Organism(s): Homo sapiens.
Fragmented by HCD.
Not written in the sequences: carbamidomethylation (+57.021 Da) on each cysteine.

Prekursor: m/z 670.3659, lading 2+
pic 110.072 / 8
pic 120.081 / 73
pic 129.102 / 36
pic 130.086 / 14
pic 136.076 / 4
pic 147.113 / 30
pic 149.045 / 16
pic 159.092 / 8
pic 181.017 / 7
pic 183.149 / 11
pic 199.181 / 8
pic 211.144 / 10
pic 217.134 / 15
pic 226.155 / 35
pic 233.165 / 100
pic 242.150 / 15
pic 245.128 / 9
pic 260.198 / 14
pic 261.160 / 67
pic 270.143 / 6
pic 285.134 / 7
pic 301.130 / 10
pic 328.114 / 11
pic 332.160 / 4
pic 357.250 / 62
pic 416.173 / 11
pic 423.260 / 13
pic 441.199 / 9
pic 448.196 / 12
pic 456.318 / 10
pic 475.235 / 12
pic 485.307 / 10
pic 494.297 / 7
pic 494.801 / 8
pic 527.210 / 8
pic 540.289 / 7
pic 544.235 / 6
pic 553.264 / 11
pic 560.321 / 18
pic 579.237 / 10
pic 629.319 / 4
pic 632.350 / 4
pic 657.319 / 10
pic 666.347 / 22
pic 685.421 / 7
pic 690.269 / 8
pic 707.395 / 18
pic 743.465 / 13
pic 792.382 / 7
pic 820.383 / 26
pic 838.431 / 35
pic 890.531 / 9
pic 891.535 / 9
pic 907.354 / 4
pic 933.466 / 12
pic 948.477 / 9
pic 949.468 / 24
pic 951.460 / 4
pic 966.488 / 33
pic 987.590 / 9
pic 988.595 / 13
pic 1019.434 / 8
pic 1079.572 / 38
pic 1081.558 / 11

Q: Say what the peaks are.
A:
233.165: a2
120.081: Imm-F
261.160: b2
1079.572: y8
129.102: y1-H2O
838.431: y6
966.488: y7
147.113: y1
949.468: y7-NH3
707.395: y5
560.321: y4
242.150: internal IQ
260.198: y2
130.086: y1-NH3
423.260: y3
475.235: y7-NH3(2+)
448.196: internal FHY
416.173: internal MFH
301.130: internal HY
579.237: internal MFHY
110.072: Imm-H
540.289: y8(2+)
285.134: internal FH
544.235: internal QMFH
136.076: Imm-Y

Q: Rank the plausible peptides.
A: FLIQMFHYIK
How sure: 99%
Other candidates: none

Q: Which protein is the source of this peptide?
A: Aspartoacylase (ASPA, P45381), residues 135 to 144.

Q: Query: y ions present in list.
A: y1, y2, y3, y4, y5, y6, y7 and y8.

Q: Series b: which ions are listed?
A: b2.

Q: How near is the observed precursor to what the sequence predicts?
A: The deviation from the calculated m/z of 670.3652 is +1.0 ppm.